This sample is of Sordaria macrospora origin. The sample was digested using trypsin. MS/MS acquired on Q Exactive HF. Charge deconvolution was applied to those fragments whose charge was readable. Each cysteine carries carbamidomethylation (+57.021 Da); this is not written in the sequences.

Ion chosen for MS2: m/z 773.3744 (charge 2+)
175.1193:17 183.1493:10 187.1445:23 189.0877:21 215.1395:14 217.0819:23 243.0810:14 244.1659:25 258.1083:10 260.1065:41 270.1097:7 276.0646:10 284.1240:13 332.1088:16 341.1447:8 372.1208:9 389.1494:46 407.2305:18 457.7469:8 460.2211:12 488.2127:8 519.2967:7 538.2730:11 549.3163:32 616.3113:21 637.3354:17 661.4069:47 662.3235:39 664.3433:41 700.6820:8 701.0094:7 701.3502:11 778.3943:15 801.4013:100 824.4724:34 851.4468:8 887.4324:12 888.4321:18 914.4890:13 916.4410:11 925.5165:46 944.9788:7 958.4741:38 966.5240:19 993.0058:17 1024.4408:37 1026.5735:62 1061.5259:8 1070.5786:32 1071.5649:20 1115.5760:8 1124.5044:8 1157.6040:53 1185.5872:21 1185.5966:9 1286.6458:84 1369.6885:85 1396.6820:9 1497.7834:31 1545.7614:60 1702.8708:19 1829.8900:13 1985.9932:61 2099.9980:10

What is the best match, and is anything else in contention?
MQEMTTYPILYR, confident, 99%

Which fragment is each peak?
y1 at 175.1193, b2-NH3 at 243.0810, b2 at 260.1065, b3-NH3 at 372.1208, b3 at 389.1494, y5 at 661.4069, y6 at 824.4724, y7 at 925.5165, y8 at 1026.5735, y9 at 1157.6040, y10 at 1286.6458

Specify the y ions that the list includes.
y1, y5, y6, y7, y8, y9 and y10.

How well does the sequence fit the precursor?
The theoretical value, m/z 773.3756, yields a relative error of -1.6 ppm.